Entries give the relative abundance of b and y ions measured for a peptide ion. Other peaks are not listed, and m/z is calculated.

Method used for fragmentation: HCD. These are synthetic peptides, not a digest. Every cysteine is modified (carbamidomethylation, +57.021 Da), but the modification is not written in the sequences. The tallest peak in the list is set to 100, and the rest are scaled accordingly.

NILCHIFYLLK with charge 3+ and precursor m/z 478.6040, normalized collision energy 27
[147.113, 14] "y1"
[228.134, 16] "b2"
[260.197, 9] "y2"
[373.281, 6] "y3"
[398.752, 2] "y6++"
[536.344, 14] "y4"
[547.297, 59] "y8++"
[603.839, 100] "y9++"
[660.381, 10] "y10++"
[683.413, 18] "y5"
[796.497, 15] "y6"
[933.556, 20] "y7"
[1093.586, 3] "y8"

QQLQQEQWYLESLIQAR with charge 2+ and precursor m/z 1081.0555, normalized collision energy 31
[175.119, 27] "y1"
[246.156, 29] "y2"
[257.124, 81] "b2"
[370.208, 56] "b3"
[374.215, 64] "y3"
[487.299, 41] "y4"
[498.267, 19] "b4"
[600.383, 24] "y5"
[626.326, 5] "b5"
[687.415, 78] "y6"
[755.368, 9] "b6"
[816.457, 66] "y7"
[883.427, 5] "b7"
[929.541, 81] "y8"
[1069.506, 3] "b8"
[1092.605, 100] "y9"
[1232.569, 1] "b9"
[1278.684, 72] "y10"
[1406.743, 45] "y11"
[1535.785, 35] "y12"
[1663.844, 22] "y13"
[1791.902, 10] "y14"
[1904.986, 7] "y15"

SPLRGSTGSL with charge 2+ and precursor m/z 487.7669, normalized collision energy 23
[132.102, 51] "y1"
[185.092, 9] "b2"
[219.134, 47] "y2"
[276.155, 12] "y3"
[298.176, 3] "b3"
[350.193, 3] "b7++"
[377.203, 8] "y4"
[378.704, 11] "b8++"
[395.725, 3] "y8++"
[422.220, 55] "b9++"
[444.251, 28] "y9++"
[454.277, 14] "b4"
[511.299, 5] "b5"
[521.257, 5] "y6"
[598.331, 19] "b6"
[677.358, 12] "y7"
[699.378, 33] "b7"
[756.400, 68] "b8"
[790.442, 20] "y8"
[843.432, 100] "b9"
[887.495, 3] "y9"

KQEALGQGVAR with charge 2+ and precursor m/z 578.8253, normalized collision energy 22
[175.119, 8] "y1"
[246.156, 5] "y2"
[257.161, 4] "b2"
[386.203, 4] "b3"
[402.246, 6] "y4"
[514.778, 36] "y10++"
[530.305, 5] "y5"
[570.325, 100] "b5"
[587.326, 32] "y6"
[700.410, 11] "y7"
[755.405, 4] "b7"
[771.447, 15] "y8"
[900.490, 36] "y9"
[911.495, 4] "b9"
[982.532, 4] "b10"
[1028.548, 39] "y10"

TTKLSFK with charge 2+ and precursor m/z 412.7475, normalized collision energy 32
[147.113, 56] "y1"
[203.103, 33] "b2"
[294.181, 36] "y2"
[311.700, 21] "y5++"
[331.198, 5] "b3"
[362.224, 37] "y6++"
[381.213, 69] "y3"
[444.282, 9] "b4"
[494.297, 95] "y4"
[531.314, 8] "b5"
[622.392, 100] "y5"
[678.382, 5] "b6"
[723.440, 31] "y6"

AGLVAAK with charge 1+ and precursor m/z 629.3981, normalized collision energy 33
[147.113, 34] "y1"
[218.150, 43] "y2"
[242.150, 97] "b3"
[289.187, 100] "y3"
[341.218, 51] "b4"
[388.255, 35] "y4"
[412.255, 46] "b5"
[483.293, 15] "b6"
[501.340, 5] "y5"
[558.361, 5] "y6"

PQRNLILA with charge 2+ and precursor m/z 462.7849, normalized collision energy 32
[203.139, 27] "y2"
[226.119, 1] "b2"
[248.635, 11] "b4++"
[305.177, 100] "b5++"
[361.719, 24] "b6++"
[382.220, 5] "b3"
[418.261, 3] "b7++"
[496.263, 16] "b4"
[609.347, 94] "b5"
[699.451, 3] "y6"
[722.431, 83] "b6"
[827.510, 7] "y7"
[835.515, 5] "b7"